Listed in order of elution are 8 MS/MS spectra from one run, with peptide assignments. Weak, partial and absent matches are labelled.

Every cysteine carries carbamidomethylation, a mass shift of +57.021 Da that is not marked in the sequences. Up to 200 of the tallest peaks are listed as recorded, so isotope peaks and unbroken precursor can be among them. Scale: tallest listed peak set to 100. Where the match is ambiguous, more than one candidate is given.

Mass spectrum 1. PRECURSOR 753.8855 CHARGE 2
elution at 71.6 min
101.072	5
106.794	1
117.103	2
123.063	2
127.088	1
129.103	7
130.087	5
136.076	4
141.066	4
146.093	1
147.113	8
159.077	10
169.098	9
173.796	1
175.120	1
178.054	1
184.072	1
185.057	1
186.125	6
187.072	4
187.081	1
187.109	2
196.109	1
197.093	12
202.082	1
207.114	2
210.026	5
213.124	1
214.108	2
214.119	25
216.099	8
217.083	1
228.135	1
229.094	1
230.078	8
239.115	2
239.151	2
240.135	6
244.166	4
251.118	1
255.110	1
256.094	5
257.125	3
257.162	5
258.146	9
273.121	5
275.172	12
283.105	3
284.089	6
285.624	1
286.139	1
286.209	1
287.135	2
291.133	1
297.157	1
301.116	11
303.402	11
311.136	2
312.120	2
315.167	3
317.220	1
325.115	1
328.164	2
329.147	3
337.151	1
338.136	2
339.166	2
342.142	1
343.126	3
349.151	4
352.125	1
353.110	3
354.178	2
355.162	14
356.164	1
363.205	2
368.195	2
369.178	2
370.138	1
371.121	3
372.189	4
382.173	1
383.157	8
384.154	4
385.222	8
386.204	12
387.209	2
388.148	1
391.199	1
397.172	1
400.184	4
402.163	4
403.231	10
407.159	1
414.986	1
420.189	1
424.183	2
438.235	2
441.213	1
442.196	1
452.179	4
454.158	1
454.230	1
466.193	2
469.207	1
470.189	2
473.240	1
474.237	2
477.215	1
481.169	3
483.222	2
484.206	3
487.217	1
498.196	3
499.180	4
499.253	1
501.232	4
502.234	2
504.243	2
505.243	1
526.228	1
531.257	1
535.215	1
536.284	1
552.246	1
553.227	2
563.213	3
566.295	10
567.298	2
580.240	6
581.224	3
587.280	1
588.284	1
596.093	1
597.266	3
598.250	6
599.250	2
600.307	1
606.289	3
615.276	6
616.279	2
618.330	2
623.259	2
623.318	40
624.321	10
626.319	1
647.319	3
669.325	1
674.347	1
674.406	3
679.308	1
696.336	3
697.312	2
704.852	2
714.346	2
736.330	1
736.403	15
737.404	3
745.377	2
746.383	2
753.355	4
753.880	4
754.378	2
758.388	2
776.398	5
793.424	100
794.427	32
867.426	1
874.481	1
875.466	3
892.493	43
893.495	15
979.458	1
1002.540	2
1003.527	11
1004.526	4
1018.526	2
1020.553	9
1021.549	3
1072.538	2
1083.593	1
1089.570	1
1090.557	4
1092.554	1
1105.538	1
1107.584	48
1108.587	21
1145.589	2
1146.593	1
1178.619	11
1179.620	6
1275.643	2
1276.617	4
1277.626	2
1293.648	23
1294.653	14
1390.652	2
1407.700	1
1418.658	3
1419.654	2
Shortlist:
1. VNN[Deamidated]ASQVGLGYQQK: very high
Peak identities: 101.072 imm(Q), 129.103 y1-H2O, 130.087 y1-NH3, 136.076 imm(Y), 141.066 int(AS-H2O), 147.113 y1, 159.077 int(AS), 186.125 a2, 187.072 int(N[Deamidated]A), 196.109 b2-H2O, 197.093 b2-NH3, 202.082 int(NN[Deamidated]-CO), 214.119 b2, 216.099 int(SQ), 228.135 int(QV), 230.078 int(NN[Deamidated]), 257.125 int(QQ), 257.162 y2-H2O, 258.146 y2-NH3, 275.172 y2, 287.135 int(ASQ), 297.157 int(SQV-H2O), 301.116 int(NN[Deamidated]A), 311.136 b3-H2O, 312.120 b3-NH3, 315.167 int(SQV), 329.147 b3, 349.151 int(GYQ), 372.189 a4, 382.173 b4-H2O, 383.157 b4-NH3, 385.222 y3-H2O, 386.204 y3-NH3, 387.209 y3-NH3 13C, 388.148 int(NN[Deamidated]AS), 391.199 int(GLGY), 400.184 b4, 402.163 int(N[Deamidated]ASQ), 403.231 y3, 420.189 int(YQQ), 438.235 y8-NH3²⁺, 469.207 b5-H2O, 470.189 b5-NH3, 487.217 b5, 566.295 y4, 567.298 y4 13C, 587.280 a6, 597.266 b6-H2O, 598.250 b6-NH3, 599.250 b6-NH3 13C, 606.289 y5-NH3, 615.276 b6, 616.279 b6 13C, 623.318 y5, 624.321 y5 13C, 696.336 b7-H2O, 697.312 b7-NH3, 714.346 b7, 736.403 y6, 737.404 y6 13C, 745.377 precursor-NH3²⁺, 753.880 precursor²⁺, 754.378 precursor²⁺ 13C, 776.398 y7-NH3, 793.424 y7, 794.427 y7 13C, 867.426 b9-NH3, 875.466 y8-NH3, 892.493 y8, 893.495 y8 13C, 1003.527 y9-NH3, 1004.526 y9-NH3 13C, 1020.553 y9, 1021.549 y9 13C, 1089.570 y10-H2O, 1090.557 y10-NH3, 1107.584 y10, 1108.587 y10 13C, 1178.619 y11, 1179.620 y11 13C, 1275.643 y12-H2O, 1276.617 y12-NH3, 1277.626 y12-NH3 13C, 1293.648 y12, 1294.653 y12 13C, 1407.700 y13

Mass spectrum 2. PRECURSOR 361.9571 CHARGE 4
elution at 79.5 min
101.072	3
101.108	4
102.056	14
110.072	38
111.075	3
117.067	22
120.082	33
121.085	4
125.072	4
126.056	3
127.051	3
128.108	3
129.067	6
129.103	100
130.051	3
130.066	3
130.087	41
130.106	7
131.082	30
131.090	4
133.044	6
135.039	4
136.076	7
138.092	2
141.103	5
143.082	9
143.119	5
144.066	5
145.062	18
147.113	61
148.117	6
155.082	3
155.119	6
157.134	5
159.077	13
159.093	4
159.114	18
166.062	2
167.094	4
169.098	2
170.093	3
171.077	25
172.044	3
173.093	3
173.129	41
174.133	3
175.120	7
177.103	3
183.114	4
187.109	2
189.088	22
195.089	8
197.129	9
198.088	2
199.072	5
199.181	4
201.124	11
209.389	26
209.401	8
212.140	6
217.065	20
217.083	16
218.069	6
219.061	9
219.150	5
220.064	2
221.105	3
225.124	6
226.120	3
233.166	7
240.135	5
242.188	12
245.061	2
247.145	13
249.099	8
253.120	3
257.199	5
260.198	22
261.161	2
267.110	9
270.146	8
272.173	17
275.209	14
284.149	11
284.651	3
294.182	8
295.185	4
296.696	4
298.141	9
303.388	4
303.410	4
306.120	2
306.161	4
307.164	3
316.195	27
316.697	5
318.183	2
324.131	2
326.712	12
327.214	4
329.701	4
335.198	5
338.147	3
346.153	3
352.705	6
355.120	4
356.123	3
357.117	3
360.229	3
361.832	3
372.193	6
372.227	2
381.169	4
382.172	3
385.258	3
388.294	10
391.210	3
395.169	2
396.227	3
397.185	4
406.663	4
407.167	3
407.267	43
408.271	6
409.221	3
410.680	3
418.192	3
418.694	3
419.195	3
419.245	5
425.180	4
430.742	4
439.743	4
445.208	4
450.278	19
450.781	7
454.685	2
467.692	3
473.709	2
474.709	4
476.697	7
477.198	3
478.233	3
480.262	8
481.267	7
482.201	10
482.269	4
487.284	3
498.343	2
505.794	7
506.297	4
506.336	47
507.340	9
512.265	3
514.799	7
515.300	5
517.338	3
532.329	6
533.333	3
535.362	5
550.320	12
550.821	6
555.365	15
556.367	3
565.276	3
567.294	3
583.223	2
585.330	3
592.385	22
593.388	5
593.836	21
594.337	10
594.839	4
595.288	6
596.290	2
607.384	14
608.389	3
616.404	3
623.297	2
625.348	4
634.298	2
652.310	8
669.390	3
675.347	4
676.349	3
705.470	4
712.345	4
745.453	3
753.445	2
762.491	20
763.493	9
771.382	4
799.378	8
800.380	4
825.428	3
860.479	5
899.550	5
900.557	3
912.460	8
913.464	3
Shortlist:
1. GSISAEHGIGFLKK picked at isotope +1: very high
Peak identities: 101.108 imm(K), 102.056 imm(E), 110.072 imm(H), 111.075 imm(H) 13C, 117.067 a2, 120.082 imm(F), 121.085 imm(F) 13C, 127.051 b2-H2O, 129.103 y1-H2O, 130.087 y1-NH3, 131.090 y1-NH3 13C, 145.062 b2, 147.113 y1, 148.117 y1 13C, 240.135 b3-H2O, 257.199 y2-H2O, 275.209 y2, 296.696 y5²⁺, 306.120 int(EHG-H2O), 318.183 int(IGF), 324.131 int(EHG), 338.147 int(AEH), 388.294 y3, 395.169 int(AEHG), 396.227 y11³⁺, 425.180 int(SAEH), 450.278 y8²⁺, 450.781 y8²⁺ 13C, 505.794 y9-H2O²⁺, 506.297 y9-H2O²⁺ 13C, 514.799 y9²⁺, 515.300 y9²⁺ 13C, 535.362 y4, 550.320 y10²⁺, 550.821 y10²⁺ 13C, 592.385 y5, 593.388 y5 13C, 593.836 y11²⁺, 594.337 y11²⁺ 13C, 594.839 y11²⁺ 13C2, 705.470 y6, 762.491 y7, 763.493 y7 13C, 899.550 y8, 900.557 y8 13C

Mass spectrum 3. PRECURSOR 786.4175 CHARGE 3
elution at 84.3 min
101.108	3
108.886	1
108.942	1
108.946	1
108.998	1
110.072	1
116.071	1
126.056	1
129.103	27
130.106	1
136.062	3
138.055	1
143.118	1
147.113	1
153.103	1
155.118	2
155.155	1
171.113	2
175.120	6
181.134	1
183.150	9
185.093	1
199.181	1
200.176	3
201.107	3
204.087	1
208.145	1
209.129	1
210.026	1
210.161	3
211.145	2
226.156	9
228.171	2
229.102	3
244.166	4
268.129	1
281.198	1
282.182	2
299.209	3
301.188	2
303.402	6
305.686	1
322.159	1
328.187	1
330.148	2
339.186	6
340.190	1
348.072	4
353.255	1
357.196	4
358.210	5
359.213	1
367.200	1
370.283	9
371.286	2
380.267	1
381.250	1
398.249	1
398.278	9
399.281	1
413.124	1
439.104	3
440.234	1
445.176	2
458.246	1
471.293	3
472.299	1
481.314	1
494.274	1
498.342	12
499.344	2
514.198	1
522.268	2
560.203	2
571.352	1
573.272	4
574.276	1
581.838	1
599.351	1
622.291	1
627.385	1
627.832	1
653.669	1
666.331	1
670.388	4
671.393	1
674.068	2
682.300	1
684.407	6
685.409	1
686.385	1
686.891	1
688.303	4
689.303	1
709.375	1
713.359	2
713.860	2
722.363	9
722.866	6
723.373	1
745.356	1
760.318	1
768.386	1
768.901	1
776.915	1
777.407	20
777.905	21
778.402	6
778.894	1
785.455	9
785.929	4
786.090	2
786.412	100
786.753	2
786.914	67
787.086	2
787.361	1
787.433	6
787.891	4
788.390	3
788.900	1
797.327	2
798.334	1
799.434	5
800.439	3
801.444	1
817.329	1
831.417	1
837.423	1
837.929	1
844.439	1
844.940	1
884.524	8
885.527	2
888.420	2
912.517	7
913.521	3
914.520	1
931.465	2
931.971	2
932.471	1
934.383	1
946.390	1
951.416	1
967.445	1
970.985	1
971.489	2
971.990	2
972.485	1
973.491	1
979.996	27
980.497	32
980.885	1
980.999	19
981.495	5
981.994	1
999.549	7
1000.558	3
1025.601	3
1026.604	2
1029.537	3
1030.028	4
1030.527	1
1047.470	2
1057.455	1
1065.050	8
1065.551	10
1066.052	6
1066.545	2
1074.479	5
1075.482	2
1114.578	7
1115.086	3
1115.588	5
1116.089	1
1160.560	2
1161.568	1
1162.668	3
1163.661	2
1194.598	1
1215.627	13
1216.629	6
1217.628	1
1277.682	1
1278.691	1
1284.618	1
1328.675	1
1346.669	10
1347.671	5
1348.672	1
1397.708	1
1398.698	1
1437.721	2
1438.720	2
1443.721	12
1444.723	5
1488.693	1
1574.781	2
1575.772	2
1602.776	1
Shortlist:
1. KVAVPSTVHCDHLIEAQIGGPK picked at isotope +1: high
Peak identities: 101.108 a1, 110.072 imm(H), 129.103 y1-H2O, 130.106 y1-H2O 13C, 147.113 y1, 200.176 a2, 210.161 b2-H2O, 211.145 b2-NH3, 226.156 y2-H2O, 228.171 b2, 244.166 y2, 281.198 b3-H2O, 282.182 b3-NH3, 299.209 b3, 301.188 y3, 358.210 y4, 359.213 y4 13C, 370.283 a4, 371.286 a4 13C, 380.267 b4-H2O, 381.250 b4-NH3, 398.278 b4, 399.281 b4 13C, 413.124 int(HCD), 471.293 y5, 472.299 y5 13C, 522.268 int(PSTVH), 581.838 y11²⁺, 599.351 y6, 666.331 b12²⁺, 670.388 y7, 671.393 y7 13C, 682.300 int(PSTVHC), 778.894 y14-H2O²⁺, 786.090 precursor³⁺, 799.434 y8, 800.439 y8 13C, 801.444 y8 13C2, 837.423 y15²⁺, 837.929 y15²⁺ 13C, 912.517 y9, 913.521 y9 13C, 914.520 y9 13C2, 931.465 y17²⁺, 931.971 y17²⁺ 13C, 932.471 y17²⁺ 13C2, 970.985 y18-H2O²⁺, 971.489 y18-NH3²⁺, 971.990 y18-NH3²⁺ 13C, 972.485 y18-NH3²⁺ 13C2, 979.996 y18²⁺, 980.497 y18²⁺ 13C, 980.999 y18²⁺ 13C2, 981.495 y18²⁺ 13C3, 1025.601 y10, 1026.604 y10 13C, 1029.537 y19²⁺, 1065.050 y20²⁺, 1065.551 y20²⁺ 13C, 1066.052 y20²⁺ 13C2, 1066.545 y20²⁺ 13C3, 1114.578 y21²⁺, 1115.086 y21²⁺ 13C, 1115.588 y21²⁺ 13C2, 1116.089 y21²⁺ 13C3, 1162.668 y11, 1163.661 y11 13C, 1194.598 b11, 1277.682 y12, 1278.691 y12 13C, 1437.721 y13, 1438.720 y13 13C, 1574.781 y14, 1575.772 y14 13C

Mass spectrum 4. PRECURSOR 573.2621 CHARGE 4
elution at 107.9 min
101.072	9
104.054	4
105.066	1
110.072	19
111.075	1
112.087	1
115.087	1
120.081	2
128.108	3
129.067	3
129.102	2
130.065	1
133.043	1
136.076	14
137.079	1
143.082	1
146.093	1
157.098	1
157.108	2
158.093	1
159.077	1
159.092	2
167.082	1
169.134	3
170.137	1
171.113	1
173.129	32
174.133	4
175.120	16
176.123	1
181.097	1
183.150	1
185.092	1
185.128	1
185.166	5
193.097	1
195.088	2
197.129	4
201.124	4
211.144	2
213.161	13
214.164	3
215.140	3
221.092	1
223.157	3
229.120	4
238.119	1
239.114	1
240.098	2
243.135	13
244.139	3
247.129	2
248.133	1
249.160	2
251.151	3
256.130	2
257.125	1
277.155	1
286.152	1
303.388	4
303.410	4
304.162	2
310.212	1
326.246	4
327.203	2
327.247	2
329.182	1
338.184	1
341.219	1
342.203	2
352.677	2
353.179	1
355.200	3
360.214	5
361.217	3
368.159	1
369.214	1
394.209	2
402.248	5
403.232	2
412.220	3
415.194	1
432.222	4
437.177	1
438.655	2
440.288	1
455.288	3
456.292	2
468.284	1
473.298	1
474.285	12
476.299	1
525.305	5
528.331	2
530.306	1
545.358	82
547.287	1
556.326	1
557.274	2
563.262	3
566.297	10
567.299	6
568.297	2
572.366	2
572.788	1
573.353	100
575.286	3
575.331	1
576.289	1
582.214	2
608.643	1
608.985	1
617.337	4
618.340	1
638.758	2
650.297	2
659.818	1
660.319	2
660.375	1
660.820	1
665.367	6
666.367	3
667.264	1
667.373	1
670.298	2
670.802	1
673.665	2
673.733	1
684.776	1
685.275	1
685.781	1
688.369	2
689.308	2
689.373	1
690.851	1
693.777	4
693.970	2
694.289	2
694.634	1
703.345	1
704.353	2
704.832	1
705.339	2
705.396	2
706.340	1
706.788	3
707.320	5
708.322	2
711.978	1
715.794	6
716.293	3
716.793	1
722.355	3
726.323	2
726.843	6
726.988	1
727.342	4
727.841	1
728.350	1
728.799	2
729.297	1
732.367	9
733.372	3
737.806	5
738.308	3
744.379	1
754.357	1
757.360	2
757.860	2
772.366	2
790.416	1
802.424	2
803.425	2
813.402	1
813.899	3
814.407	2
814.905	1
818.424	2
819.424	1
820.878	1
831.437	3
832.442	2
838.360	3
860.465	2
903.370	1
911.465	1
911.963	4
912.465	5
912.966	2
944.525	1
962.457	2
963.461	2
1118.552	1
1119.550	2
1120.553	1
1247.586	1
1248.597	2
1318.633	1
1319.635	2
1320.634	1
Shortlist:
1. IPSAVGYQPTLATDMGSMQER, carrying a calcium ion in place of two protons (+37.947 Da) at an undetermined site: high
Peak identities: 101.072 imm(Q), 104.054 imm(M), 112.087 imm(R-NH3), 136.076 imm(Y), 137.079 imm(Y) 13C, 157.108 y1-H2O, 158.093 y1-NH3, 175.120 y1, 176.123 y1 13C, 183.150 a2, 211.144 b2, 286.152 y2-H2O, 304.162 y2, 341.219 a4, 369.214 b4, 415.194 y3-NH3, 432.222 y3, 440.288 a5, 468.284 b5, 525.305 b6, 563.262 y4, 582.214 y10²⁺, 638.758 y11²⁺, 650.297 y5, 660.375 a7, 688.369 b7, 689.308 y6-H2O, 689.373 b7 13C, 707.320 y6, 708.322 y6 13C, 728.799 y13-H2O²⁺, 729.297 y13-H2O²⁺ 13C, 737.806 y13²⁺, 738.308 y13²⁺ 13C, 838.360 y7, 903.370 y16-NH3²⁺

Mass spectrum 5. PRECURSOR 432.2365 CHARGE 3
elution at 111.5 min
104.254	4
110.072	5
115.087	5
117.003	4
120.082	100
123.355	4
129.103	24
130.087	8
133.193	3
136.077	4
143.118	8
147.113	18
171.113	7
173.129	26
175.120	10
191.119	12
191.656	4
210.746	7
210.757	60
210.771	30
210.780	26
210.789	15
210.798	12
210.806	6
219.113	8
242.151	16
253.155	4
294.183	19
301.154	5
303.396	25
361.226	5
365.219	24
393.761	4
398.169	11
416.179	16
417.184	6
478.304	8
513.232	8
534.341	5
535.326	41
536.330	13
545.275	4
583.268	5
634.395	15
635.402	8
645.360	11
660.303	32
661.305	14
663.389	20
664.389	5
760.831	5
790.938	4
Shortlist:
1. DGKDPFVGLAFK picked at isotope +1: very high
Peak identities: 120.082 imm(F), 129.103 y1-H2O, 130.087 y1-NH3, 143.118 int(GL-CO), 147.113 y1, 171.113 int(GL), 191.119 int(AF-CO), 219.113 int(AF), 242.151 int(GLA), 294.183 y2, 301.154 b3, 365.219 y3, 398.169 b4-H2O, 416.179 b4, 417.184 b4 13C, 478.304 y4, 513.232 b5, 535.326 y5, 536.330 y5 13C, 634.395 y6, 635.402 y6 13C, 660.303 b6, 661.305 b6 13C

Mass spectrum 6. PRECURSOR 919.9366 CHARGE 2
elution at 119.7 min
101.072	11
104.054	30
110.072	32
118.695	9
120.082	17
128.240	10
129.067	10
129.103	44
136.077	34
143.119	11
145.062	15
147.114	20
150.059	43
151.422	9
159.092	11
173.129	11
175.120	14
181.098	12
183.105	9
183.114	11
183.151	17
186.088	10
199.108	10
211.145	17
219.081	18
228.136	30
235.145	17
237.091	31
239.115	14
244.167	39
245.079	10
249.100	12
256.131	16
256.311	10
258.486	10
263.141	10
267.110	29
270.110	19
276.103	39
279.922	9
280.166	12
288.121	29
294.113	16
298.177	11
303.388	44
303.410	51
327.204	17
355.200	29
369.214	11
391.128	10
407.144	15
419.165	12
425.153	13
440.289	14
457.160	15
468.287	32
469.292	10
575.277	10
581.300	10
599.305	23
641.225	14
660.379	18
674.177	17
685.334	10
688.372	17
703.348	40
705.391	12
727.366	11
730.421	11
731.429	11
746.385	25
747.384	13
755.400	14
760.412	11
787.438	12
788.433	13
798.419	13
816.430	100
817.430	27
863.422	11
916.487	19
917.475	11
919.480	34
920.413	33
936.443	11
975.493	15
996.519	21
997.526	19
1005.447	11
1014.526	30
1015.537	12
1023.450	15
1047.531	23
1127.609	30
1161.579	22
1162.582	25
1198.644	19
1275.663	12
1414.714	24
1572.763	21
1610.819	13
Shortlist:
1. IPSAVGYQPTLATDMGSM: very high
Peak identities: 101.072 imm(Q), 104.054 imm(M), 136.077 imm(Y), 150.059 y1, 183.151 a2, 211.145 b2, 219.081 y2-H2O, 228.136 int(AVG), 237.091 y2, 256.131 int(PSA), 270.110 int(ATD-H2O), 276.103 y3-H2O, 280.166 b3-H2O, 288.121 int(ATD), 294.113 y3, 298.177 b3, 355.200 int(PSAV), 369.214 b4, 391.128 int(DMGS), 407.144 y4-H2O, 425.153 y4, 440.289 a5, 468.287 b5, 469.292 b5 13C, 599.305 int(PTLATD), 641.225 y6, 688.372 b7, 788.433 a8, 798.419 b8-H2O, 816.430 b8, 817.430 b8 13C, 996.519 b10-H2O, 997.526 b10-H2O 13C, 1005.447 y10-H2O, 1014.526 b10, 1015.537 b10 13C, 1023.450 y10, 1127.609 b11, 1198.644 b12, 1414.714 b14

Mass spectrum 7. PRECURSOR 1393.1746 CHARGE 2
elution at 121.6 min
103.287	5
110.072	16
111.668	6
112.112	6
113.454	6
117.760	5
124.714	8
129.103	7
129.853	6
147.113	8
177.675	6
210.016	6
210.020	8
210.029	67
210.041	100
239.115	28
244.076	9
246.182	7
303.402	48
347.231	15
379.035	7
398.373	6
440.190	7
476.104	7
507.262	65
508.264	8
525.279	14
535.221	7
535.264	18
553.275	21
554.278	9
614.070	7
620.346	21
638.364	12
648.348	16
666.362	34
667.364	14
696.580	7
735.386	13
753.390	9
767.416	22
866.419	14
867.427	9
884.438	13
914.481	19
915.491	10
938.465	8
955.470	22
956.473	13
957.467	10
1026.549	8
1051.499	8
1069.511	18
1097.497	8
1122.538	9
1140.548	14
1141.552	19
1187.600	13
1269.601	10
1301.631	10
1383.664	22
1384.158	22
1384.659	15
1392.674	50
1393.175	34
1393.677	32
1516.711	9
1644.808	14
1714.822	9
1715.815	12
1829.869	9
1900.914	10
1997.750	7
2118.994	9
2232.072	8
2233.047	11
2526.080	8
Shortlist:
1. HTGSGILSMANAGANTN[Deamidated]GSQFFICTVK picked at isotope +1: low
2. HTGSGILSMANAGANTNGSQ[Deamidated]FFICTVK picked at isotope +1: very low
Peak identities, assuming the first: 110.072 imm(H), 129.103 y1-H2O, 147.113 y1, 239.115 b2, 246.182 y2, 347.231 y3, 440.190 b5, 507.262 y4, 508.264 y4 13C, 525.279 a6, 535.264 b6-H2O, 553.275 b6, 554.278 b6 13C, 620.346 y5, 638.364 a7, 648.348 b7-H2O, 666.362 b7, 667.364 b7 13C, 735.386 b8-H2O, 753.390 b8, 767.416 y6, 866.419 b9-H2O, 867.427 b9-H2O 13C, 884.438 b9, 914.481 y7, 915.491 y7 13C, 955.470 b10, 956.473 b10 13C, 1051.499 b11-H2O, 1069.511 b11, 1122.538 b12-H2O, 1140.548 b12, 1141.552 b12 13C, 1301.631 y11, 1383.664 precursor-H2O²⁺, 1384.158 precursor-H2O²⁺ 13C, 1384.659 precursor-H2O²⁺ 13C2, 1516.711 y13, 1715.815 y16, 1829.869 y17, 1900.914 y18, 2118.994 y20, 2232.072 y21

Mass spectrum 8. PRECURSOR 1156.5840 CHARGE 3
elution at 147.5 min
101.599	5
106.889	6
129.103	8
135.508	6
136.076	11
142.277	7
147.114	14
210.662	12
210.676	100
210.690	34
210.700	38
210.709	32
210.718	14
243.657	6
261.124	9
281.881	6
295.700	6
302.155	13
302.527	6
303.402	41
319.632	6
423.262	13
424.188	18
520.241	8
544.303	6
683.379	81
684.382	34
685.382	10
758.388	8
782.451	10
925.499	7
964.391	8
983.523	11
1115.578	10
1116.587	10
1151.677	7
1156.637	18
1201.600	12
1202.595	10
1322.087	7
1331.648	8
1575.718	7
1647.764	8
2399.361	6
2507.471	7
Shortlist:
1. AVMLGAQSLMLGYADVVVAGGMESMSNVPYYLK picked at isotope +3: high
Peak identities: 129.103 y1-H2O, 136.076 imm(Y), 147.114 y1, 302.155 b3, 423.262 y3, 424.188 int(PYY), 683.379 y5, 684.382 y5 13C, 685.382 y5 13C2, 758.388 b8, 782.451 y6, 983.523 y8, 1201.600 y10, 1202.595 y10 13C, 1575.718 y14

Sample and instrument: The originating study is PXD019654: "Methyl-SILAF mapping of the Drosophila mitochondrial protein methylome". The sample derives from Drosophila melanogaster. Protease for the digest: trypsin. Fragmentation used: HCD.